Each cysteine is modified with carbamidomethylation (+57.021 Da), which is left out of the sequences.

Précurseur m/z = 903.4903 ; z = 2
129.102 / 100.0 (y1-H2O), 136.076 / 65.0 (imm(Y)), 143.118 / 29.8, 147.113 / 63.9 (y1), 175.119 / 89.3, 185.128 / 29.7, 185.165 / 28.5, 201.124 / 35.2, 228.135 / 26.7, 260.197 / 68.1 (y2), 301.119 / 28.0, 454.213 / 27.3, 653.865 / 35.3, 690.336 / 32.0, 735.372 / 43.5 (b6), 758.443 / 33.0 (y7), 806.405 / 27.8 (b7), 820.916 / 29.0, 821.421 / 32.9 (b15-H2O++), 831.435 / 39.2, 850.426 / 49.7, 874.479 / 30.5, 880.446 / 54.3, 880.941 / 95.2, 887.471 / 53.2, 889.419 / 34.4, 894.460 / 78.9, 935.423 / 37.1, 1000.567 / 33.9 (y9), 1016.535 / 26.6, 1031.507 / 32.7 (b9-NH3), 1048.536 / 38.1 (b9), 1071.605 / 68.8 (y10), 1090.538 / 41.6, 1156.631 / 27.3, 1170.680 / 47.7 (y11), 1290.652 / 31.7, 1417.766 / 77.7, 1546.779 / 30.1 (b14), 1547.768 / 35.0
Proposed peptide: KTENYVALEGVNLDIK (prob. 90%)
Chemical formula: C80H132N20O27
Monoisotopic mass: 1804.9571 Da
Error: +5.0 ppm
Backbone bonds with an ion: 6 of 15
Observed mass: 1804.966 Da

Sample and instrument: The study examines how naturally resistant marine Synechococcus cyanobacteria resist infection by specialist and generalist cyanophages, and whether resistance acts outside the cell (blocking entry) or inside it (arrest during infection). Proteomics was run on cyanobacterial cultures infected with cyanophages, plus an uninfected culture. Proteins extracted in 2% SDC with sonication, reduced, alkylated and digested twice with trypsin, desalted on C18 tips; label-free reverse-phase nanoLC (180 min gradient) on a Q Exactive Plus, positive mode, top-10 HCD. Experimental condition: organism: Synechococcus; treatment: cyanophage infection. The digesting enzyme was trypsin. Fragmentation technique: HCD.